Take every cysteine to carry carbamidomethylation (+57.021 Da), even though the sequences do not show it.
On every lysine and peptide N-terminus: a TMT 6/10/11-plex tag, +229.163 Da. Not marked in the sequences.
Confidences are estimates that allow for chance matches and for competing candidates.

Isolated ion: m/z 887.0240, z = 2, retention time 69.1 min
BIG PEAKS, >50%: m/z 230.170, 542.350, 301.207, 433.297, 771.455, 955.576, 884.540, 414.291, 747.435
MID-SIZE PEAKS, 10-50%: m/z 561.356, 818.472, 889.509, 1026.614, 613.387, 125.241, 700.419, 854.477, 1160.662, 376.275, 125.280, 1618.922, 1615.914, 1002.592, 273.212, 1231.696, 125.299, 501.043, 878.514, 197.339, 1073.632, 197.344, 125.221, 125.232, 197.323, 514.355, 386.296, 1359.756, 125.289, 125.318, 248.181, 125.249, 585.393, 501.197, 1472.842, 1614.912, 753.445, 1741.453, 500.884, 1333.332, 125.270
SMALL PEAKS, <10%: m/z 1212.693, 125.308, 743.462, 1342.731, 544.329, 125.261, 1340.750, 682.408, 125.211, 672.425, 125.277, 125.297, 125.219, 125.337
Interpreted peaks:
mz,ion
230.170,cleaved tag
273.212,a1
301.207,b1
376.275,y1
386.296,a2
414.291,b2
433.297,y2
514.355,a3
542.350,b3
544.329,y3-NH3
561.356,y3
585.393,a4
613.387,b4
672.425,a5
682.408,b5-H2O
700.419,b5
743.462,a6
747.435,y4
753.445,b6-H2O
771.455,b6
818.472,y5
878.514,precursor-NH3++
884.540,b7
889.509,y6
955.576,b8
1002.592,y7
1026.614,b9
1073.632,y8
1160.662,y9
1212.693,b10
1231.696,y10
1340.750,b11
1342.731,y11-NH3
1359.756,y11
1472.842,y12
Peptide: ALQASALAAWQGK (99%)
Modifications: only the fixed ones | Formula: C75[13C]8H135N19[15N]2O21 | Error: -0.9 ppm | Matched intensity: 71% | Backbone bonds with an ion: 12 of 12 | Protein's organism: Gadus morhua | Observed mass: 1772.033 Da | Order not shown by the fragments: none

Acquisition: The sample comes from Gadus morhua. The peptides come from proteins digested with trypsin. Instrument: Q Exactive; fragmentation: HCD.